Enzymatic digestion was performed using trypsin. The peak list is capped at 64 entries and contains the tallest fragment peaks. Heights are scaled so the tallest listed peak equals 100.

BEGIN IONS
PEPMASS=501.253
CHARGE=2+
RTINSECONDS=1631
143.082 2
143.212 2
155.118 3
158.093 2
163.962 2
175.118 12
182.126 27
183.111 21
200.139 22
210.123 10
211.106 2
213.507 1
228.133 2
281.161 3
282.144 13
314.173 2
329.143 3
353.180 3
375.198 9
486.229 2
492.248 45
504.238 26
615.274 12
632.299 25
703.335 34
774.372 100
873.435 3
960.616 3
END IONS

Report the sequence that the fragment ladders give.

Precursor m/z 501.253 at 2+ works out to 1000.491 Da neutral mass.

y series | from C-terminus | start H2O + H+ (19.018):
y1 175.118: +156.100 = R
y3 375.198: +200.080 = a mass that would fit A + E, or C + P
y4 504.238: +129.040 = E
y5 632.299: +128.061 = Q
y6 703.335: +71.036 = A
y7 774.372: +71.037 = A
y8 873.435: +99.063 = V
Last y -> MH+ (whole peptide): 128.06 = Q

From these steps alone: QVAAQE<gap 200.080>R.

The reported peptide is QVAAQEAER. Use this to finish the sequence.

AE weighs 200.080, for the gap of 200.080.
Its calculated mass is 1000.494 Da, and the precursor gives 1000.491.

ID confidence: high
Annotation:
| m/z | ion |
|---|---|
| 143.082 | internal AA |
| 158.093 | y1-17 |
| 175.118 | y1 |
| 200.139 | a2 |
| 210.123 | b2-18 |
| 211.106 | b2-17 |
| 228.133 | b2 |
| 281.161 | b3-18 |
| 282.144 | b3-17 |
| 329.143 | internal AQE |
| 353.180 | b4-17 |
| 375.198 | y3 |
| 486.229 | y4-18 |
| 492.248 | p-18^2+ |
| 504.238 | y4 |
| 615.274 | y5-17 |
| 632.299 | y5 |
| 703.335 | y6 |
| 774.372 | y7 |
| 873.435 | y8 |